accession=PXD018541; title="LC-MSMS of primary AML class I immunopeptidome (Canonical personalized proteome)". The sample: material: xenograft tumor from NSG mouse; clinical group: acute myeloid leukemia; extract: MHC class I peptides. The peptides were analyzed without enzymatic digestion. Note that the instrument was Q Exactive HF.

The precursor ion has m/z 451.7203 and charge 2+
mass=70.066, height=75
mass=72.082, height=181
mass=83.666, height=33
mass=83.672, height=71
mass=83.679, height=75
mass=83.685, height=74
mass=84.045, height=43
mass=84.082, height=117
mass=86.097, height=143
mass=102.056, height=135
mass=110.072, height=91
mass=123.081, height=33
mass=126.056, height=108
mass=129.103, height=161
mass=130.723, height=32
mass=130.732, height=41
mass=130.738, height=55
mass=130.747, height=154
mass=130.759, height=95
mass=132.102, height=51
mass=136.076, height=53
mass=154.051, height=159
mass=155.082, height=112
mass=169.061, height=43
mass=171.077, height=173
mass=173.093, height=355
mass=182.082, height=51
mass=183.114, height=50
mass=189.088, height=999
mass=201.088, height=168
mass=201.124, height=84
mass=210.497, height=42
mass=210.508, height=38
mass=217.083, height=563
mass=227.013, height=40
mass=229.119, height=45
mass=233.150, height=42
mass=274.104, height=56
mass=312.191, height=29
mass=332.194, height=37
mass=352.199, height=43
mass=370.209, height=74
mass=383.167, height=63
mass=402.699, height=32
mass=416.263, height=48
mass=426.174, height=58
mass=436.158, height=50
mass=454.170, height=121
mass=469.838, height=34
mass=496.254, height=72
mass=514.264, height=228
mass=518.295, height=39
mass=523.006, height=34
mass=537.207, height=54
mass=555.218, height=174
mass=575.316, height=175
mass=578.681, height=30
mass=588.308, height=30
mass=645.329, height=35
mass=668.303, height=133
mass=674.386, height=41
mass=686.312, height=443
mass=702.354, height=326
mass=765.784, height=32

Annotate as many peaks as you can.
- E-H2O immonium, 84.045
- L/I immonium, 86.097
- E immonium, 102.056
- y1, 132.102
- a2, 173.093
- b2, 201.088
- y3, 416.263
- y4-NH3, 514.264
- y5, 588.308
- y6, 645.329
- y7, 702.354

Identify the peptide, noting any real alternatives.
AEGGGDRQL
Estimated confidence: secure, 98%
Other possibilities: nothing close

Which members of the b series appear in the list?
b2.

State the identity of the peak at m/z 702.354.
The ion observed at m/z 702.354 is y7. It represents the last 7 residues (GGGDRQL), charge 1+.

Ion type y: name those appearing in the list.
y1, y3, y5, y6 and y7.

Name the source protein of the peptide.
Nuclear factor NF-kappa-B p105 subunit (NFKB1, P19838), residues 180 to 188.